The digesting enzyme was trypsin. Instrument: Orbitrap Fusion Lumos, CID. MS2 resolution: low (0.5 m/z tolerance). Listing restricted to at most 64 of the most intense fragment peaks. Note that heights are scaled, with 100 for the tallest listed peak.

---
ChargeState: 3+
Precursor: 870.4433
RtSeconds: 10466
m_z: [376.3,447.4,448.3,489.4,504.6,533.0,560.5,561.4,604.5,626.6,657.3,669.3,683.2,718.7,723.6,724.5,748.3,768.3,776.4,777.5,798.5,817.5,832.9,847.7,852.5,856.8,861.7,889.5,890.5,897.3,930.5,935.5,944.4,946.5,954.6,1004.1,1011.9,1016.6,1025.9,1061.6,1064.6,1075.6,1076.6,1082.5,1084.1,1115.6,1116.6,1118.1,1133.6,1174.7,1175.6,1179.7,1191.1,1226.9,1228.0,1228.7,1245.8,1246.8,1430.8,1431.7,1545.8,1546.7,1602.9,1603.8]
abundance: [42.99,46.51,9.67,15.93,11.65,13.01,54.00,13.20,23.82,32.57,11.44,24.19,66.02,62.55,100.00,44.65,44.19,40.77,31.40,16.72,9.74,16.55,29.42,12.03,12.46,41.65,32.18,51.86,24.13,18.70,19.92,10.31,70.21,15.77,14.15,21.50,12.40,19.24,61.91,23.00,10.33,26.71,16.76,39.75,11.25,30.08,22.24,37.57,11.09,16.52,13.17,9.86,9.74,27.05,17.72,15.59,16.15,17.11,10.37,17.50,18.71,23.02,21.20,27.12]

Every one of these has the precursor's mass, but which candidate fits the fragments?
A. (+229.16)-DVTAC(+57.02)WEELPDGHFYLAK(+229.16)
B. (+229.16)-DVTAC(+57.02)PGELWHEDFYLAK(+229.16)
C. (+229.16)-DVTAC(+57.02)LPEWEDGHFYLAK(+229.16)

C
Matched b and y ion counts: 15 for A, 11 for B and 18 for C.

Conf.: 99%
Fragment annotation: 376.3 -> y(1); 447.4 -> y(2); 448.3 -> y(2) 13C; 504.6 -> y(6)²⁺; 533.0 -> y(7)²⁺; 560.5 -> y(3); 561.4 -> y(3) 13C; 723.6 -> y(4); 724.5 -> y(4) 13C; 748.3 -> y(10)²⁺; 776.4 -> b(5); 777.5 -> b(5) 13C; 889.5 -> b(6); 890.5 -> b(6) 13C; 944.4 -> b(14)²⁺; 1016.6 -> b(15)-H2O²⁺; 1025.9 -> b(15)²⁺; 1064.6 -> y(7); 1082.5 -> b(16)²⁺; 1115.6 -> b(8); 1116.6 -> b(8) 13C; 1179.7 -> y(8); 1430.8 -> b(10); 1545.8 -> b(11); 1602.9 -> b(12)